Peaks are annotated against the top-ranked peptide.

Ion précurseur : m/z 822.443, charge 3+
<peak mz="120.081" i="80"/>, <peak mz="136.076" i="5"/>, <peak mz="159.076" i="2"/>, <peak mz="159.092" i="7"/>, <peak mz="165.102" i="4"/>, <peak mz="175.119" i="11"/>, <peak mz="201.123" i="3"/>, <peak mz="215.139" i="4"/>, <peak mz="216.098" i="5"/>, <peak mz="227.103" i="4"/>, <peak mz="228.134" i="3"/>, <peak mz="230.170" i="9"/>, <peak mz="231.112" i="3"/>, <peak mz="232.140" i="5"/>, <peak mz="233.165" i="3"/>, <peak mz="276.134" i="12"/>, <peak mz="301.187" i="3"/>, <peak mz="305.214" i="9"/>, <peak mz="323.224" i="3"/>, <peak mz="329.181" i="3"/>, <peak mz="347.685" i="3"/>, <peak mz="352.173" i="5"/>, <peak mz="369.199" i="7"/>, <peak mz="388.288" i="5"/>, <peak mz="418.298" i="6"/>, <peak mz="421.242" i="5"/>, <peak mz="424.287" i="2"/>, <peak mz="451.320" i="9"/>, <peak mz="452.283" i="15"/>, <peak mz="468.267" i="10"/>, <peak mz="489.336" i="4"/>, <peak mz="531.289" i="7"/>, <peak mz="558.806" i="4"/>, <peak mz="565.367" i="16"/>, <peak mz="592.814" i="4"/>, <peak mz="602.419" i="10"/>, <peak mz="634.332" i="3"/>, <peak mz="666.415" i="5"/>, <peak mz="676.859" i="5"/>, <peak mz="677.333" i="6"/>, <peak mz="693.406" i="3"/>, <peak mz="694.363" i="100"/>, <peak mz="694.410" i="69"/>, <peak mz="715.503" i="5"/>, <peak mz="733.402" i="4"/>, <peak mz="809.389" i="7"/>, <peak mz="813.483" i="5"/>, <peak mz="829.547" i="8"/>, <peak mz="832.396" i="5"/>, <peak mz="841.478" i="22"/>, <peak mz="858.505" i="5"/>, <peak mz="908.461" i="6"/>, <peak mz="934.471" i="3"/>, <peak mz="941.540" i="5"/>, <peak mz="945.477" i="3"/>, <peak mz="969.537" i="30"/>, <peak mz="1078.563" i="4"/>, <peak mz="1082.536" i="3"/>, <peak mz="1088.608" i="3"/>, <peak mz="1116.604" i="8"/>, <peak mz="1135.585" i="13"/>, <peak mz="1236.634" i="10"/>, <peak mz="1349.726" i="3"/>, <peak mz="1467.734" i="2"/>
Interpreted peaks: 120.081 -> imm(F), 159.076 -> internal-TG, 175.119 -> y1, 215.139 -> internal-LT, 216.098 -> internal-TGG, 227.103 -> internal-PE, 228.134 -> internal-GGL, 232.140 -> y2, 276.134 -> internal-FQ, 305.214 -> intact tag, 329.181 -> internal-LTGG, 347.685 -> y6^2, 352.173 -> y3-NH3, 369.199 -> y3, 424.287 -> a1, 452.283 -> b1, 468.267 -> y4, 565.367 -> b2, 666.415 -> a3, 677.333 -> y6-NH3, 694.363 -> y6, 694.410 -> b3, 809.389 -> y7, 813.483 -> a4, 841.478 -> b4, 908.461 -> y8, 941.540 -> a5, 969.537 -> b5, 1078.563 -> y10, 1088.608 -> a6, 1116.604 -> b6, 1135.585 -> y11, 1236.634 -> y12, 1349.726 -> y13
Hits:
1. [TMTpro]-FLEFQFLTGGLVDPEVHGR (confident)
PTMs: a TMTpro tag on the N-terminus
Elemental formula: C109[13C]7H174N26[15N]2O31
Calculated monoisotopic mass: 2464.3075 Da
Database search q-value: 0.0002
Measured neutral mass: 2464.307 Da

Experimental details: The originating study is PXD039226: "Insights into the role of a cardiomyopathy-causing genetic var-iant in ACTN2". The sample was taken from Mus musculus. Sample conditions: strain: C57BL/6J; material: embryonic heart ventricle; time: embryonic day 15.5; multiplexed genotypes: wild type and homozygous Actn2 p.Met228Thr (6 each). Enzyme used for proteolysis: trypsin. Spectra were acquired on Q Exactive HF.